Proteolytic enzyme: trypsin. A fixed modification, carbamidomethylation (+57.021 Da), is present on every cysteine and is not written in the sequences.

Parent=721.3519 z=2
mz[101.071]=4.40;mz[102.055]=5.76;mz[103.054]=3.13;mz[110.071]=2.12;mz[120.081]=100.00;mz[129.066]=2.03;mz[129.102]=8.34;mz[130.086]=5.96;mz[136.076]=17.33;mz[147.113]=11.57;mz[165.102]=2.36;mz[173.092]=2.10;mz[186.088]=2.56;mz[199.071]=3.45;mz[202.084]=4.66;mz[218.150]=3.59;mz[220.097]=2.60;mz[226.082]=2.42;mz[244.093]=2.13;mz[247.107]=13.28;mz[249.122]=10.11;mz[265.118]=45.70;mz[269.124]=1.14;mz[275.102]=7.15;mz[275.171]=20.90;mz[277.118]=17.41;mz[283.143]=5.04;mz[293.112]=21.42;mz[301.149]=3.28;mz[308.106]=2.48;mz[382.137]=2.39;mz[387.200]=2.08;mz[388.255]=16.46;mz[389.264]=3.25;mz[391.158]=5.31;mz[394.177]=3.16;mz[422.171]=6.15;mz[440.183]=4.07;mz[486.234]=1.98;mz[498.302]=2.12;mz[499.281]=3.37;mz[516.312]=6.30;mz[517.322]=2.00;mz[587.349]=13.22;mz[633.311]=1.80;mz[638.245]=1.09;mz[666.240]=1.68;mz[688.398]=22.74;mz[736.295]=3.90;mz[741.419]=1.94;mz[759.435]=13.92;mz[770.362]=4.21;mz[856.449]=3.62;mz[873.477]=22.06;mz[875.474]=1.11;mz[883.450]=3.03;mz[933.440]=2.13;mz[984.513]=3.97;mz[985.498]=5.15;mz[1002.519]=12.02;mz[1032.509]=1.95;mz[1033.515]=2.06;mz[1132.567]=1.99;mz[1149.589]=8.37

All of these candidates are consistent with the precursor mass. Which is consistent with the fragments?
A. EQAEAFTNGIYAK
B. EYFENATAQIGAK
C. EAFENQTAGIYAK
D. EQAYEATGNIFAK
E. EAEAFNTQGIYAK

B = EYFENATAQIGAK. b and y ions matched to peaks: 3 for A, 13 for B, 2 for C, 2 for D and 2 for E.

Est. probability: 0.99
Peak annotations:
m/z 101.071: Imm-Q
m/z 102.055: a1+
m/z 120.081: Imm-F
m/z 129.066: internal GA
m/z 129.102: y1-H2O+
m/z 130.086: y1-NH3+
m/z 136.076: Imm-Y
m/z 147.113: y1+
m/z 173.092: internal AT
m/z 186.088: internal NA
m/z 218.150: y2+
m/z 226.082: internal EN-H2O
m/z 244.093: internal EN
m/z 249.122: internal FE-CO
m/z 265.118: a2+
m/z 275.102: b2-H2O+
m/z 275.171: y3+
m/z 277.118: internal FE
m/z 293.112: b2+
m/z 301.149: internal TAQ
m/z 388.255: y4+
m/z 391.158: internal FEN
m/z 422.171: b3-H2O+
m/z 440.183: b3+
m/z 516.312: y5+
m/z 587.349: y6+
m/z 666.240: b5-NH3+
m/z 688.398: y7+
m/z 736.295: b6-H2O+
m/z 741.419: y8-H2O+
m/z 759.435: y8+
m/z 856.449: y9-NH3+
m/z 873.477: y9+
m/z 984.513: y10-H2O+
m/z 985.498: y10-NH3+
m/z 1002.519: y10+
m/z 1132.567: y11-NH3+
m/z 1149.589: y11+